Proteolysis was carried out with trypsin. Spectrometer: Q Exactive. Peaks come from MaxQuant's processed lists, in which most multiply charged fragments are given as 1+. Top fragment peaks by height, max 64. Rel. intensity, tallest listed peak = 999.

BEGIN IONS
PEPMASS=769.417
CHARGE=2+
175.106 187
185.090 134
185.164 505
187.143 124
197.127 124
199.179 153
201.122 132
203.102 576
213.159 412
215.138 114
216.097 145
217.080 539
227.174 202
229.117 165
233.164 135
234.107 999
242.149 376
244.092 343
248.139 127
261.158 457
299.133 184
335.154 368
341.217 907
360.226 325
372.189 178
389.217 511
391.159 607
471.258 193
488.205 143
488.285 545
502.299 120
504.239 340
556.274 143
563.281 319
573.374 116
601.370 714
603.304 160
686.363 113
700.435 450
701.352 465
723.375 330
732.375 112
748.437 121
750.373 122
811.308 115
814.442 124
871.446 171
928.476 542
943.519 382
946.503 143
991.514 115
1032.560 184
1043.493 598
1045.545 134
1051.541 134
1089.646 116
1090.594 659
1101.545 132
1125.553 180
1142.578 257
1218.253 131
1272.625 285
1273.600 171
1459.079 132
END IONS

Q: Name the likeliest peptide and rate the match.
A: VLQFLVDQFLTTN - 0.99

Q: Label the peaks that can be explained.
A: 185.164 = a2 | 213.159 = b2 | 216.097 = y2-H2O | 217.080 = y2-NH3 | 234.107 = y2 | 335.154 = y3 | 341.217 = b3 | 360.226 = int. FLV | 389.217 = int. LQF | 391.159 = int. DQF | 471.258 = b4-NH3 | 488.285 = b4 | 502.299 = int. LQFL | 504.239 = int. DQFL | 573.374 = a5 | 601.370 = b5 | 700.435 = b6 | 943.519 = b8 | 1090.594 = b9

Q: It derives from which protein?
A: Nucleosome-remodeling factor subunit BPTF (BPTF, Q12830), residues 363 to 375.

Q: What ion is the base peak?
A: m/z 234.107, ion y2, the last 2 residues (TN), charge 1+.

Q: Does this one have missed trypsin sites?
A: No.